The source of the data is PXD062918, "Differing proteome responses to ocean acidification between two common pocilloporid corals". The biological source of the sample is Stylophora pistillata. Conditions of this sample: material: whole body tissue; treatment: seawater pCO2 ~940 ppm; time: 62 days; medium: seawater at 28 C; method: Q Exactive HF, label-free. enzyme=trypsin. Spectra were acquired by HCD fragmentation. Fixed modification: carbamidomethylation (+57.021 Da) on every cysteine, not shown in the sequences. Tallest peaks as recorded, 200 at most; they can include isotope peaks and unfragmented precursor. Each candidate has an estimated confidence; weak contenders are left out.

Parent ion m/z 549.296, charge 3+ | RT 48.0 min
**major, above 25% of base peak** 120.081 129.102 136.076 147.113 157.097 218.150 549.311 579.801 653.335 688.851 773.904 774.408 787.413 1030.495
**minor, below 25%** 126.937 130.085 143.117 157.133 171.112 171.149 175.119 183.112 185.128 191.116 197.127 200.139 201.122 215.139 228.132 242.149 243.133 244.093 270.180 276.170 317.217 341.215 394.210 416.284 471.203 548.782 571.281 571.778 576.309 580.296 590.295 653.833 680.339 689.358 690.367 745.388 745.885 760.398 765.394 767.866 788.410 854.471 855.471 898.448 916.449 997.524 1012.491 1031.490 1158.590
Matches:
* VGLAFKNEPNCVVAK (99%)
PTMs: only the fixed ones
Formula: C73H120N20O21S
Source protein: protein disulfide-isomerase (PDIL2-1, A0A2B4T1J6)
Residues: 180-194
Protein's organism: Stylophora pistillata
Residues the ladder does not order: P9-N10
Fragment matches: immonium F at 120.081 | a2 at 129.102 | y1-NH3 at 130.085 | internal GL-CO at 143.117 | y1 at 147.113 | b2 at 157.097 | internal LA-CO at 157.133 | internal GL at 171.112 | internal LA at 185.128 | y2-H2O at 200.139 | y2-NH3 at 201.122 | y2 at 218.150 | internal GLA at 242.149 | internal NE at 244.093 | b3 at 270.180 | internal FK at 276.170 | y3 at 317.217 | b4 at 341.215 | y7^2+ at 394.210 | y4 at 416.284 | internal PNCV at 471.203 | y10-NH3^2+ at 571.281 | y10-NH3^2+ isotope at 571.778 | y5 at 576.309 | y10^2+ at 579.801 | y11^2+ at 653.335 | y11^2+ isotope at 653.833 | y12-NH3^2+ at 680.339 | y12^2+ at 688.851 | y12^2+ isotope at 689.358 | y13^2+ at 745.388 | y13^2+ isotope at 745.885 | y14-NH3^2+ at 765.394 | y14^2+ at 773.904 | y14^2+ isotope at 774.408 | y7 at 787.413 | y7 isotope at 788.410 | y8-H2O at 898.448 | y8 at 916.449 | y9-H2O at 1012.491 | y9 at 1030.495 | y9 isotope at 1031.490 | y10 at 1158.590